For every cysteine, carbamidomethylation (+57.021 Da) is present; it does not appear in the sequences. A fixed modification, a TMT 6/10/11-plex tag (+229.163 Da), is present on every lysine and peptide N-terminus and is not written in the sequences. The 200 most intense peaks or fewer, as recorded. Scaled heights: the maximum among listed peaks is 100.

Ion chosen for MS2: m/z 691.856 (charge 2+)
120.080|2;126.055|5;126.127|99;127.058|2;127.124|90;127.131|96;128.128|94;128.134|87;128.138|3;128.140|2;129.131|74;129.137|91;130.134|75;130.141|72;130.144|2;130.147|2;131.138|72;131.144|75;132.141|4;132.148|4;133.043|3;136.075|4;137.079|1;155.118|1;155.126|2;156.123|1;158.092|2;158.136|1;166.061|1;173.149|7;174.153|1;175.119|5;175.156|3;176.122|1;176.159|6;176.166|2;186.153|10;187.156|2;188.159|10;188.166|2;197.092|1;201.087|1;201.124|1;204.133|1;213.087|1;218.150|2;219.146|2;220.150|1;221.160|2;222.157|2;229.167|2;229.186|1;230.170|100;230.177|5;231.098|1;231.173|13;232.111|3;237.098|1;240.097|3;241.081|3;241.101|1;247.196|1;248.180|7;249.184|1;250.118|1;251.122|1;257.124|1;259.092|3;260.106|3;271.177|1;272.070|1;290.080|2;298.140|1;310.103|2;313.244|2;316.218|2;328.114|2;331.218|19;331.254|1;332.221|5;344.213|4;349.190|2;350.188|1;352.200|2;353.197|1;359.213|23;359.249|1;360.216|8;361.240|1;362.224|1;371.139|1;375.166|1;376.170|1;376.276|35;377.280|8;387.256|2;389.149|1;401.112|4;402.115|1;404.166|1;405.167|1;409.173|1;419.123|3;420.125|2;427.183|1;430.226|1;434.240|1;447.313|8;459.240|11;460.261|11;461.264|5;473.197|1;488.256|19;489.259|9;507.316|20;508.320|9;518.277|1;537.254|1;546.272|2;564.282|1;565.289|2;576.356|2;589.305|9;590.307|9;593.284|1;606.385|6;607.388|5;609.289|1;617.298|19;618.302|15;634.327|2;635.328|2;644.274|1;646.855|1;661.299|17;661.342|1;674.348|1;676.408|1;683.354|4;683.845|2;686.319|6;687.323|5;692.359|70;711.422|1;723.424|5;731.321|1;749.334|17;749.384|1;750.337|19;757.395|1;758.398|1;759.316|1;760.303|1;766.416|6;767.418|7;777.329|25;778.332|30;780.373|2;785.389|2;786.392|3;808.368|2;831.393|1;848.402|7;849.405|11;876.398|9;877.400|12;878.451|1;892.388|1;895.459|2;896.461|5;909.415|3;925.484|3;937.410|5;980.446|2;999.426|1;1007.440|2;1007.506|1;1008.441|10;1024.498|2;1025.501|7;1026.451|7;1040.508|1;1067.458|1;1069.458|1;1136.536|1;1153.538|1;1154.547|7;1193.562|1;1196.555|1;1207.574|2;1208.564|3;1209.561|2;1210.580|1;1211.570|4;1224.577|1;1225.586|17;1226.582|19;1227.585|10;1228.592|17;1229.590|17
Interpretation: EEECVMK
Confidence in the match: high, 99%
PTMs: only the fixed ones
Elemental formula: C52[13C]8H101N11[15N]2O19S2
Calculated mass: 1381.6987 Da
Matched intensity: 71%
From protein: Protein-tyrosine kinase 2-beta (Ptk2b, P70600)
Protein positions: 243-249
Taxon: Rattus norvegicus
Residues whose order the peaks leave open: none
Ions assigned:
m/z 376.276: y1
m/z 507.316: y2
m/z 606.385: y3
m/z 766.416: y4
m/z 895.459: y5
m/z 1024.498: y6
m/z 359.213: b1
m/z 488.256: b2
m/z 617.298: b3
m/z 777.329: b4
m/z 876.398: b5
m/z 1007.440: b6
m/z 359.249: y1-NH3
m/z 749.384: y4-NH3
m/z 759.316: b4-H2O
m/z 331.218: a1
m/z 460.261: a2
m/z 589.305: a3
m/z 749.334: a4
m/z 848.402: a5
m/z 371.139: int. ECV-H2O
m/z 389.149: int. ECV
m/z 401.112: int. EEC-H2O
m/z 419.123: int. EEC
m/z 133.043: C(cam) immonium
m/z 230.170: tag ion
m/z 126.127: reporter ion
m/z 127.124: reporter ion
m/z 127.131: reporter ion
m/z 128.128: reporter ion
m/z 128.134: reporter ion
m/z 128.138: reporter ion
m/z 128.140: reporter ion
m/z 129.131: reporter ion
m/z 129.137: reporter ion
m/z 130.134: reporter ion
m/z 130.141: reporter ion
m/z 130.144: reporter ion
m/z 130.147: reporter ion
m/z 131.138: reporter ion
m/z 131.144: reporter ion
m/z 132.141: reporter ion M+1
m/z 132.148: reporter ion M+1
m/z 231.173: tag ion M+1
m/z 332.221: a1 M+1
m/z 360.216: b1 M+1
m/z 377.280: y1 M+1
m/z 402.115: int. EEC-H2O M+1
m/z 420.125: int. EEC M+1
m/z 461.264: a2 M+1
m/z 489.259: b2 M+1
m/z 508.320: y2 M+1
m/z 607.388: y3 M+1
m/z 618.302: b3 M+1

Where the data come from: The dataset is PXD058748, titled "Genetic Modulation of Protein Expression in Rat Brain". The sample material stems from Rattus norvegicus. Recorded for this sample: material: whole brain. The digesting enzyme was trypsin. MS instrument: Orbitrap Fusion | fragmentation: HCD.